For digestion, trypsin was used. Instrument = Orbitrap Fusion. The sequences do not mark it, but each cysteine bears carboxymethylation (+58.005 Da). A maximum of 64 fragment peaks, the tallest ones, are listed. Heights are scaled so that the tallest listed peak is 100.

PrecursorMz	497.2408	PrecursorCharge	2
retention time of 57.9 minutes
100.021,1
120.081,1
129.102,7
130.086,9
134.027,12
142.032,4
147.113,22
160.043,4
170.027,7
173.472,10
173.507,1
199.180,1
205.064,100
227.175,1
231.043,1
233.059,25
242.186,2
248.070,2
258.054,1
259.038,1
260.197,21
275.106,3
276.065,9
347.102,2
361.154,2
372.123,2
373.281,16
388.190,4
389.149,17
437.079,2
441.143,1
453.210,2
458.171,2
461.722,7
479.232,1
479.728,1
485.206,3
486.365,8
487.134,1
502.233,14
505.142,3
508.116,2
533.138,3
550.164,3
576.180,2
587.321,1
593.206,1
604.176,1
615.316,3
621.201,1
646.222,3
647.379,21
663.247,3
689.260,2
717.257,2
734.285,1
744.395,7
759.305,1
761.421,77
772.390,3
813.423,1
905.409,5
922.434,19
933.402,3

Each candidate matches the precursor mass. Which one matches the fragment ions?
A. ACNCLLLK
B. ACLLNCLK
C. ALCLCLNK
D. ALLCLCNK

Answer: A
Series b and y, matched ions: 13 for A, 7 for B, 3 for C and 3 for D.

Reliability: very strong, 99%
Annotation:
147.113,y1+
260.197,y2+
373.281,y3+
486.365,y4+
647.379,y5+
761.421,y6+
922.434,y7+
461.722,y7++
233.059,b2+
347.102,b3+
508.116,b4+
621.201,b5+
734.285,b6+
129.102,y1-H2O+
130.086,y1-NH3+
242.186,y2-H2O+
744.395,y6-NH3+
905.409,y7-NH3+
453.210,y7-NH3++
604.176,b5-NH3+
717.257,b6-NH3+
205.064,a2+
593.206,a5+
199.180,int(LL-CO)
227.175,int(LL)
248.070,int(CN-CO)
275.106,int(CL)
276.065,int(CN)
388.190,int(CLL)
389.149,int(NCL)
437.079,int(CNC)
502.233,int(NCLL)
550.164,int(CNCL)